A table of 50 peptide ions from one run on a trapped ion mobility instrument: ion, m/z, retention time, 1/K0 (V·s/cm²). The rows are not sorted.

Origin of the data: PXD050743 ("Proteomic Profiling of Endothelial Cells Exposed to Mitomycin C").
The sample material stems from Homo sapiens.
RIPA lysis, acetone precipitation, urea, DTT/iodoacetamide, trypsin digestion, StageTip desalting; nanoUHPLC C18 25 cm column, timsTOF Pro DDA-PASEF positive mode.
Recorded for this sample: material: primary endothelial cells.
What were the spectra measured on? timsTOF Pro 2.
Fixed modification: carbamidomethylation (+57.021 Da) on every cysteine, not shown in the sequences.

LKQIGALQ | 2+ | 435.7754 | 17.3 min | 0.787
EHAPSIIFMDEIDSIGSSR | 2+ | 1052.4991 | 53.9 min | 1.185
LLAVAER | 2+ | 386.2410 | 14.8 min | 0.772
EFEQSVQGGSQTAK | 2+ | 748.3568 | 10.1 min | 0.982
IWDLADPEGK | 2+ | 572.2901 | 34.3 min | 0.883
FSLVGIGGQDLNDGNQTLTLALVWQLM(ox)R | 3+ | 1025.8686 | 62.6 min | 1.201
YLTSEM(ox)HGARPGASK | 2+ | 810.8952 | 7.1 min | 1.024
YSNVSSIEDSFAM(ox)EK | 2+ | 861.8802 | 31.1 min | 1.091
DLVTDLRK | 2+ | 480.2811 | 20.0 min | 0.836
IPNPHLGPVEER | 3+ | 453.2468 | 20.5 min | 0.734
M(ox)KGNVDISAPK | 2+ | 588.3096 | 10.3 min | 0.930
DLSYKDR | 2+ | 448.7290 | 7.9 min | 0.818
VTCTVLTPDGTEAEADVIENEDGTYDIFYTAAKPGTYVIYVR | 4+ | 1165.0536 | 59.2 min | 1.194
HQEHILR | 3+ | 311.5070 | 6.5 min | 0.683
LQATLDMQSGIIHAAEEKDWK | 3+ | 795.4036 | 41.7 min | 1.037
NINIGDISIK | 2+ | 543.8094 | 40.3 min | 0.857
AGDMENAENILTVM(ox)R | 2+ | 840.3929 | 33.5 min | 1.064
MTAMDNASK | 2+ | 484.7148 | 7.7 min | 0.807
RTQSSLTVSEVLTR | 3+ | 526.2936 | 27.3 min | 0.756
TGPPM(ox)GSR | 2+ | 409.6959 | 5.7 min | 0.749
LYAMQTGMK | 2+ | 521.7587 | 18.8 min | 0.861
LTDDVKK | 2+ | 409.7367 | 6.1 min | 0.783
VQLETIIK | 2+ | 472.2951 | 31.4 min | 0.830
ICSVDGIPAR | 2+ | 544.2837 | 18.8 min | 0.869
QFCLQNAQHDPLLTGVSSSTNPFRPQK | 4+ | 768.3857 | 44.0 min | 1.044
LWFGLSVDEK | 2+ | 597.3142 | 50.8 min | 0.932
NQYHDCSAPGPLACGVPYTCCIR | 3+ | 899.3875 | 34.0 min | 0.969
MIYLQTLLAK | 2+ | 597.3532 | 53.0 min | 0.924
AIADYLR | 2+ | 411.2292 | 23.8 min | 0.791
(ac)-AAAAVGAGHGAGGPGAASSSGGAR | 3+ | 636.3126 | 13.3 min | 0.981
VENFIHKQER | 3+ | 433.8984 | 8.9 min | 0.713
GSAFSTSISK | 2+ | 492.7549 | 15.2 min | 0.814
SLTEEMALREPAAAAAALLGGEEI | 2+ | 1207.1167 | 61.4 min | 1.317
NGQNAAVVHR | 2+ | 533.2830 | 6.3 min | 0.866
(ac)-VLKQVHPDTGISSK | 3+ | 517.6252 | 16.6 min | 0.856
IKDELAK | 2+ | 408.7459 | 7.8 min | 0.764
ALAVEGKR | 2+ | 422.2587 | 7.4 min | 0.807
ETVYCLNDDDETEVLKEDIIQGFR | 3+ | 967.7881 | 54.6 min | 1.144
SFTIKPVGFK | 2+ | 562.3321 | 30.6 min | 0.901
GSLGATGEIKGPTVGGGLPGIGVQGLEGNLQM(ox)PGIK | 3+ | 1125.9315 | 52.1 min | 1.121
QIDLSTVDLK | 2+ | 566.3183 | 34.1 min | 0.906
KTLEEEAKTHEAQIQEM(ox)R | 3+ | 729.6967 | 14.1 min | 0.914
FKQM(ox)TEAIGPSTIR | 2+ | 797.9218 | 18.4 min | 1.053
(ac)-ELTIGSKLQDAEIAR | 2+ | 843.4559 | 44.1 min | 1.119
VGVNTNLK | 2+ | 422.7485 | 12.5 min | 0.787
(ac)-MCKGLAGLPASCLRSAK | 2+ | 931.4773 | 57.9 min | 1.178
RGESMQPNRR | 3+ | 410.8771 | 5.4 min | 0.753
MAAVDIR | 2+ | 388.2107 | 21.3 min | 0.768
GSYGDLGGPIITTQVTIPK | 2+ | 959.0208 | 48.5 min | 1.174
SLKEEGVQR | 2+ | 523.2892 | 6.9 min | 0.858